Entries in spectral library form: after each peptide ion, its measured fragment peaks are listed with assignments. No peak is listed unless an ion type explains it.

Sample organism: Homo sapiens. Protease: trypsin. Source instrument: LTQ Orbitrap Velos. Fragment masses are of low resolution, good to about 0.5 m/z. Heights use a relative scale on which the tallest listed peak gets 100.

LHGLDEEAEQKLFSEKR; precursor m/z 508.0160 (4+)
> 251.1; 20 [b2]
> 303.2; 6 [y2]
> 308.1; 8 [b3]
> 412.7; 58 [y10^3+]
> 518.5; 9 [y8^2+]
> 574.0; 36 [y9-18^2+]
> 582.9; 22 [y9^2+]
> 593.8; 100 [y15^3+]
> 618.4; 55 [y10^2+]
> 665.4; 9 [b6]
> 683.0; 17 [y11^2+]
> 794.3; 11 [b7]
> 804.7; 19 [y13^2+]
Estimated probability: 99%